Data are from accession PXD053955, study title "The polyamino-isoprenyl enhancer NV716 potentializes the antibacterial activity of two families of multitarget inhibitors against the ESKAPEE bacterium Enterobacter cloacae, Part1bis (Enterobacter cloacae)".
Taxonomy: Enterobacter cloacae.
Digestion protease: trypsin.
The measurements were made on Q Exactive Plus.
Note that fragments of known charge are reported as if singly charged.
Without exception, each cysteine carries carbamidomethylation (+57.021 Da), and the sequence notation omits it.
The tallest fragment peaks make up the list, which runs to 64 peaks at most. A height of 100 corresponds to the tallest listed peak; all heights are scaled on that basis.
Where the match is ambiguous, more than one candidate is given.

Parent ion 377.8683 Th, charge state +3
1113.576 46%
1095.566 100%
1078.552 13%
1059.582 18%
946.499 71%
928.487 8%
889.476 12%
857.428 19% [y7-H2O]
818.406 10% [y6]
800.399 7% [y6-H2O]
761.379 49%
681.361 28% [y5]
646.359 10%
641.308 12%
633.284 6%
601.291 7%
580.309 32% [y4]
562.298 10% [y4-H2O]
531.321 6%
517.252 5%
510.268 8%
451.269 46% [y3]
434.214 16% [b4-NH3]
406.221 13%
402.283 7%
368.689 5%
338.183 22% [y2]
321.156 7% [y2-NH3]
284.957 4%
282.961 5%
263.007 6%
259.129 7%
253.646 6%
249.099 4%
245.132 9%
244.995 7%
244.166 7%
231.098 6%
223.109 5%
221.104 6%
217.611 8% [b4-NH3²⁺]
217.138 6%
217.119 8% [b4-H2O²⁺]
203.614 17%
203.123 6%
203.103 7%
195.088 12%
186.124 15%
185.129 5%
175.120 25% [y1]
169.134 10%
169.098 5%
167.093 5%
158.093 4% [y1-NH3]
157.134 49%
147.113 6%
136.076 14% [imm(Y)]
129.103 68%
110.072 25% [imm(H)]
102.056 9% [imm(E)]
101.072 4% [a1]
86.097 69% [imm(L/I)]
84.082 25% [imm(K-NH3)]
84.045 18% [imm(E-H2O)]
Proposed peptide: QKGHTELYR (99%)
PTMs: none
Calculated monoisotopic mass: 1130.5833 Da
Mass error: -0.2 ppm
Intensity explained: 37%
Precursor neutral mass: 1130.583 Da